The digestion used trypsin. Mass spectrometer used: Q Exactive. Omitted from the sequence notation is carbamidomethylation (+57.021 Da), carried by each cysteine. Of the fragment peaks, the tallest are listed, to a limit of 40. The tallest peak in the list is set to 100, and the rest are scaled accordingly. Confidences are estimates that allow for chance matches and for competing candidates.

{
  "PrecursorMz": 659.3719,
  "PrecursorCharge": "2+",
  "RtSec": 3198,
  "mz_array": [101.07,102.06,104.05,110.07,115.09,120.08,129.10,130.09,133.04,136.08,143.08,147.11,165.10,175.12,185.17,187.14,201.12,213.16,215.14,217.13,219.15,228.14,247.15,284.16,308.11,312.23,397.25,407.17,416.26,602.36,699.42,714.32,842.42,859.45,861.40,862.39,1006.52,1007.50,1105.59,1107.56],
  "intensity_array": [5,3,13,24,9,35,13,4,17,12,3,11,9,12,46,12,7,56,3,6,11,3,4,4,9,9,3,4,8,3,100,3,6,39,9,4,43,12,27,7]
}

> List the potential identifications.
LVVFCPSVIAGR (confidence 99%)

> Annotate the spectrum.
175.12 (y1), 416.26 (y4), 602.36 (y6), 699.42 (y7), 859.45 (y8), 1006.52 (y9), 1105.59 (y10), 213.16 (b2), 312.23 (b3), 842.42 (y8-NH3), 185.17 (a2), 219.15 (int. VF-CO), 247.15 (int. VF), 284.16 (int. PSV), 308.11 (int. FC), 397.25 (int. PSVI), 407.17 (int. VFC), 120.08 (imm F), 133.04 (imm C(cam))

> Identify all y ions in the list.
y1, y4, y6, y7, y8, y9 and y10.